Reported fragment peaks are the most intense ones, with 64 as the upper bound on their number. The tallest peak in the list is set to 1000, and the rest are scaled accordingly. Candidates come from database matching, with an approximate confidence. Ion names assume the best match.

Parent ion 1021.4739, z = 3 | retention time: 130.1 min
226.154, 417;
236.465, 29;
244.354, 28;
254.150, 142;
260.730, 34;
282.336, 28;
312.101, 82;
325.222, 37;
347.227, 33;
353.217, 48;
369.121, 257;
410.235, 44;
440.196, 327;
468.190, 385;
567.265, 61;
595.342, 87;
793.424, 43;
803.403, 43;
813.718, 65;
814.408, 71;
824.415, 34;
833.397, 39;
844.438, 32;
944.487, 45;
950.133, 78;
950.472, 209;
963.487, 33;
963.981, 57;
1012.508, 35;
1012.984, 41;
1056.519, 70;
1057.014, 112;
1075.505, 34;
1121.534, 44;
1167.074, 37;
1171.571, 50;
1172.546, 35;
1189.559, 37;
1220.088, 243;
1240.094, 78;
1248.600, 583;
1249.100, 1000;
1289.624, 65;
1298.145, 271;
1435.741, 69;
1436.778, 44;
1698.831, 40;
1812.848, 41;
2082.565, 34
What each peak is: int(PGV) 254.150 | b3 312.101 | y3 347.227 | int(PGVV) 353.217 | b4 369.121 | a5 440.196 | b5 468.190 | b6 567.265 | y5 595.342 | y7 824.415 | y26+++ 950.133 | y26+++ iso1 950.472 | y16++ 963.487 | y16++ iso1 963.981 | y18++ 1056.519 | y18++ iso1 1057.014 | y20++ 1171.571 | y21++ 1220.088 | y22-NH3++ 1240.094 | y22++ 1248.600 | y22++ iso1 1249.100 | y23-NH3++ 1289.624 | y23++ 1298.145 | y12 1435.741 | y15 1812.848
Shortlist:
#1 C(pyrocam)APGVVGPTEADIDFDIIRNDNDTFTVK | possible, 40%
#2 another sequence or form | possible, 60%
Precursor neutral mass: 3061.400 Da

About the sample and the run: Species sampled: Cricetulus griseus. Sample details: strain: CHO-K1 (monoclonal antibody producing); material: cells; medium: SFM-II; treatment: temperature shift to 31 °C. Protein digestion was performed with trypsin. Run on Orbitrap Eclipse, fragmented with HCD.